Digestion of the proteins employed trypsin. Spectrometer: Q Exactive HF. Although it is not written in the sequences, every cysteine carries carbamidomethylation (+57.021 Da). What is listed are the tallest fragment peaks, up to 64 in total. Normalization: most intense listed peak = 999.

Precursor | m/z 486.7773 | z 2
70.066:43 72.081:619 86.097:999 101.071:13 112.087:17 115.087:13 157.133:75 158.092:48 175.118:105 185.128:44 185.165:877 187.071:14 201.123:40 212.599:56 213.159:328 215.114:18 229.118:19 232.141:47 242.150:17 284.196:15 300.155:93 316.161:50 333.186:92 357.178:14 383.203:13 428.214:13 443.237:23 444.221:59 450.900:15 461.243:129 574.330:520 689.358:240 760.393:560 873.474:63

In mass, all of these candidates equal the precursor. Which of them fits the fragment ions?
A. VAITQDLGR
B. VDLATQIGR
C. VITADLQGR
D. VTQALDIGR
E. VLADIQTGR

(E)
Tally of matched b and y ions: 5 for A, 4 for B, 5 for C, 4 for D and 10 for E.

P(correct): 0.99
Identified fragments:
y1	175.118
y2	232.141
y3	333.186
y4	461.243
y5	574.330
y6	689.358
y7	760.393
y8	873.474
b2	213.159
b3	284.196
y1-NH3	158.092
y2-NH3	215.114
y3-NH3	316.161
y4-H2O	443.237
y4-NH3	444.221
a2	185.165
internal LA-CO	157.133
internal LA	185.128
internal AD	187.071
internal DI-CO	201.123
internal DI	229.118
internal IQ	242.150
internal LAD	300.155
internal DIQ	357.178
internal ADIQ	428.214
imm. V	72.081
imm. L/I	86.097
imm. Q	101.071
imm. R-NH3	112.087